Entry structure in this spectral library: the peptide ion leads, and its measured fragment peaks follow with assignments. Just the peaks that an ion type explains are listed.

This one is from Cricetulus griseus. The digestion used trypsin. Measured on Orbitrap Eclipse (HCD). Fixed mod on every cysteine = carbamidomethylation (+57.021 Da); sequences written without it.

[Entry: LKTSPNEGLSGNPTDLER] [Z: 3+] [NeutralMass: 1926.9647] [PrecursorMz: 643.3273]
157.109(9%) <y1-H2O+>
175.119(10%) <y1+>
242.186(13%) <b2+>
258.145(10%) <int. GLS>
259.102(8%) <int. SGN>
365.690(43%) <y6++>
385.707(12%) <b7++>
417.245(7%) <y3+>
532.277(11%) <y4+>
633.325(18%) <y5+>
730.370(100%) <y6+>
770.400(42%) <b7+>
827.419(15%) <b8+>
844.404(10%) <y7+>
901.441(20%) <y8+>
988.476(23%) <y9+>
1198.596(20%) <b12+>
Match probability: 99%

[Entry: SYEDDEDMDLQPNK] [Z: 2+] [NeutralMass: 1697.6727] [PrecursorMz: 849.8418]
212.102(8%) <int. PN>
223.107(100%) <a2+>
226.118(4%) <int. QP>
227.066(3%) <int. ED-H2O>
245.076(4%) <int. ED>
251.101(30%) <b2+>
261.155(9%) <y2+>
293.111(3%) <int. YE>
340.196(5%) <y3-H2O+>
341.180(7%) <y3-NH3+>
342.092(6%) <int. EDD-H2O>
358.208(89%) <y3+>
360.101(7%) <int. EDD>
380.144(6%) <b3+>
408.135(2%) <int. YED>
468.254(6%) <y4-H2O+>
469.240(10%) <y4-NH3+>
486.261(6%) <y4+>
495.170(5%) <b4+>
592.190(4%) <b5-H2O+>
599.349(14%) <y5+>
610.196(3%) <b5+>
714.377(11%) <y6+>
739.237(3%) <b6+>
836.252(4%) <b7-H2O+>
845.414(14%) <y7+>
854.266(3%) <b7+>
960.443(15%) <y8+>
1071.463(3%) <y9-H2O+>
1082.334(2%) <b9-H2O+>
1089.484(8%) <y9+>
1100.338(5%) <b9+>
1204.504(15%) <y10+>
1213.410(3%) <b10+>
1319.540(33%) <y11+>
1430.577(6%) <y12-H2O+>
1448.584(27%) <y12+>
Match probability: 99%

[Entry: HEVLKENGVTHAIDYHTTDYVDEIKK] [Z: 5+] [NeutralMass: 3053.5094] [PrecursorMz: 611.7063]
267.107(26%) <b2+>
275.208(21%) <y2+>
366.174(25%) <b3+>
415.549(41%) <b11+++>
439.229(23%) <b12+++>
479.260(17%) <b4+>
515.269(33%) <b14+++>
606.313(30%) <y10++>
608.110(27%) <precursor-H2O^5>
608.304(100%) <precursor-NH3^5>
608.500(57%) <precursor-NH3^5 isotope>
608.702(41%) <precursor-NH3^5 2nd isotope>
615.313(16%) <b16+++>
622.819(25%) <b11++>
632.364(47%) <y5+>
649.329(15%) <b12-H2O++>
721.015(49%) <b19+++>
731.428(24%) <y6+>
772.392(29%) <b14++>
775.368(18%) <b20+++>
813.883(15%) <y13++>
846.741(14%) <b22+++>
870.424(17%) <y14++>
894.483(21%) <y7+>
905.943(14%) <y15++>
906.443(18%) <y15++ isotope>
1009.518(21%) <y8+>
1110.567(17%) <y9+>
Match probability: 99%